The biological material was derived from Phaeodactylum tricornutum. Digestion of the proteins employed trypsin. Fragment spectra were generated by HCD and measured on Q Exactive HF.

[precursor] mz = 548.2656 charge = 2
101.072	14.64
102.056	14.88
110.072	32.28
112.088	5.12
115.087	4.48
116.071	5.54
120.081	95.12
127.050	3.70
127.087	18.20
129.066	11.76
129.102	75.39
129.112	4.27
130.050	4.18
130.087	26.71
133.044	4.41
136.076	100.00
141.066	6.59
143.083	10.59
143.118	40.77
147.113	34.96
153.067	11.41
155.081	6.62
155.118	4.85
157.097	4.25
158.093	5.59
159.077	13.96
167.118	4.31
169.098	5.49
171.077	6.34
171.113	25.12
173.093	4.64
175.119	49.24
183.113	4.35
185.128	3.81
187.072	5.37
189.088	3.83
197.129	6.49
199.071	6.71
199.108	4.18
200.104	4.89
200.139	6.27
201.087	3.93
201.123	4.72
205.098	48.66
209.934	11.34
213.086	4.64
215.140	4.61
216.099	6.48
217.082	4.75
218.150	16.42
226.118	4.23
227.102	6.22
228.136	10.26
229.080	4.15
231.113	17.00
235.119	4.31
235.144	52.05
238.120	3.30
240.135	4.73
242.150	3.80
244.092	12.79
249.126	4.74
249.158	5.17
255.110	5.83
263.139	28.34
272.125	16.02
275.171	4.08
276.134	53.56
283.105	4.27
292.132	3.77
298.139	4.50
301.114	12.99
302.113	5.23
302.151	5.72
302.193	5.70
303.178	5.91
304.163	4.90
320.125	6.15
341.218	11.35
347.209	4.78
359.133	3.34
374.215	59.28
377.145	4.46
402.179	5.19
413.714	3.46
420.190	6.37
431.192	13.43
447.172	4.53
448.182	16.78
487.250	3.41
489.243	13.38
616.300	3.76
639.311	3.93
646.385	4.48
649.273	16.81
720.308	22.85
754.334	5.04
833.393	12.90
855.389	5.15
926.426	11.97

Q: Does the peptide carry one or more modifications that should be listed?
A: Yes, modified as follows: carbamidomethylation on C5 and deamidation on N6.

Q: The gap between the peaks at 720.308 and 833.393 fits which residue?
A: The residue matching the gap of 113.085 is leucine or isoleucine (L/I), residue mass 113.084.

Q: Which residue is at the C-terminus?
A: The residue is arginine (R).

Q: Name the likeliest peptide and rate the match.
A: VYIAC(+57.02)N(+0.98)AGAR [confident, 99%]

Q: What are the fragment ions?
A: 112.09 -> imm R-NH3, 129.11 -> imm R, 133.04 -> imm C(cam), 136.08 -> imm Y, 158.09 -> y1-NH3, 175.12 -> y1, 200.10 -> int AGA, 235.14 -> a2, 244.09 -> int N(+0.98)AG, 263.14 -> b2, 303.18 -> y3, 374.22 -> y4, 489.24 -> y5, 649.27 -> y6, 720.31 -> y7, 833.39 -> y8

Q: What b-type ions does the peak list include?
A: b2.

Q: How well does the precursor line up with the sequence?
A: That is an error of -1.1 ppm, since the calculated m/z is 548.2662.

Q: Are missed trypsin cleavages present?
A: There are none.

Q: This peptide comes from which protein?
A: Acetyl-coa carboxylase (ACC1, B7G7S4), residues 1517 to 1526.